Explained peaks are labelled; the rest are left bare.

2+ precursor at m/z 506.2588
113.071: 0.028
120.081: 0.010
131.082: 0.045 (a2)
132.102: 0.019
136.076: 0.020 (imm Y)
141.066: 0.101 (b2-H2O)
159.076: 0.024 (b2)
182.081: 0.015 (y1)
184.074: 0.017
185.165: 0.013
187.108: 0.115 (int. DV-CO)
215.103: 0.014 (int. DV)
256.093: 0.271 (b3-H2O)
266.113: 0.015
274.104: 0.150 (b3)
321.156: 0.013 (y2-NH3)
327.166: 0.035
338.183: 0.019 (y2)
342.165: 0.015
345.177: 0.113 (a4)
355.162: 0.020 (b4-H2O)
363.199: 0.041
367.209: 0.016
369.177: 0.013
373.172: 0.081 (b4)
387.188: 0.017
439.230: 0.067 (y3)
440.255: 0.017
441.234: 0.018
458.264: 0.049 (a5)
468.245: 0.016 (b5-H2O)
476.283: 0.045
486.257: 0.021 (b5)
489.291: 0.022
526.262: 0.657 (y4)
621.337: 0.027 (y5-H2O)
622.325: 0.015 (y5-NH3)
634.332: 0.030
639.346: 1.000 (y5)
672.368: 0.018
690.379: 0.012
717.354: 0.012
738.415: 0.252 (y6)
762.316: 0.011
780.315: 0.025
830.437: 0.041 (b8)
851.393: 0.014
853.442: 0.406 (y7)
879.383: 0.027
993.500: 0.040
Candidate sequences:
#1 GTDVLSTRY, probability 0.99
PTMs: none | Elemental formula: C43H70N12O16 | Monoisotopic mass: 1010.5033 Da | Cleavages seen: 7 of 8 | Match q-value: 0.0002 | Protein match: Mast cell carboxypeptidase A (CPA3, P15088) | Observed mass: 1010.503 Da

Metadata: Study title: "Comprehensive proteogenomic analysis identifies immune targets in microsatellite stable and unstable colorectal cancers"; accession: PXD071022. Derived from Homo sapiens. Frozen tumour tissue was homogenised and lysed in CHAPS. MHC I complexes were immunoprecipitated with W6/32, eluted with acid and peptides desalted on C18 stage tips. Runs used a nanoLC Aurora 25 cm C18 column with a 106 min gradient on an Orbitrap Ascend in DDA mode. The sample: material: primary tumor tissue (large intestine); clinical group: colorectal adenocarcinoma; extract: HLA class I peptides (W6/32 immunoprecipitation). The peptides were analyzed without enzymatic digestion. For these measurements the instrument was Orbitrap Ascend.